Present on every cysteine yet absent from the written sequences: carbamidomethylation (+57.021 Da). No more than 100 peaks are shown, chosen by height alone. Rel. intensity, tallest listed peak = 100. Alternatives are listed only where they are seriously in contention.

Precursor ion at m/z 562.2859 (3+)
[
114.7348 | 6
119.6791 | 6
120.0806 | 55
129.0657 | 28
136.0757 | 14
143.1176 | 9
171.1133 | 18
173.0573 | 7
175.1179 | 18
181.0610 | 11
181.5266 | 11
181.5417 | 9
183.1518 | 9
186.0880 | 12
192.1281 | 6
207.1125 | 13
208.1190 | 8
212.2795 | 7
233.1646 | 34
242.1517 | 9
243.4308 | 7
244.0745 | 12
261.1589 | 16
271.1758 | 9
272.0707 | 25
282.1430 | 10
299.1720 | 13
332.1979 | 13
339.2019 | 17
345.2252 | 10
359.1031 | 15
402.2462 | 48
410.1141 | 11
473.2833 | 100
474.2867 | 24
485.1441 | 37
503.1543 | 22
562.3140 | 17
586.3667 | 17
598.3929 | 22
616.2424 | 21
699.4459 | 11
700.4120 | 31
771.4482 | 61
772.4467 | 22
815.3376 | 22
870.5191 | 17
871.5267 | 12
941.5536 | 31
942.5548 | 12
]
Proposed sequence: (-17.03)-QCSSGLQAVANIAGGIR (prob. 0.99)
Modifications: cyclisation to pyroglutamate on the N-terminus | Calculated monoisotopic mass: 1683.8363 Da | Precursor error: -0.2 ppm | Matched intensity: 67% | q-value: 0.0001 | Order not fixed by the main ion series: Q1-C2, S4-G5, G15-I16
Peak annotations: 175.1179 (y1+), 345.2252 (y3+), 402.2462 (y4+), 473.2833 (y5+), 586.3667 (y6+), 700.4120 (y7+), 771.4482 (y8+), 870.5191 (y9+), 941.5536 (y10+), 272.0707 (b2+), 359.1031 (b3+), 503.1543 (b5+), 616.2424 (b6+), 815.3376 (b8+), 271.1758 (y2-NH3+), 485.1441 (b5-H2O+), 244.0745 (a2+), 129.0657 (internal AG), 143.1176 (internal GL-CO), 171.1133 (internal GL), 186.0880 (internal AN), 242.1517 (internal LQ), 299.1720 (internal GLQ), 474.2867 (y5+ M+1), 772.4467 (y8+ M+1), 871.5267 (y9+ M+1), 942.5548 (y10+ M+1)

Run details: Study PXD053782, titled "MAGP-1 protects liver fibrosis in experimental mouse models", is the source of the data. This one is from Mus musculus. Digest: trypsin. The peptide ions were fragmented by HCD; the mass spectrometer was LTQ Orbitrap Elite.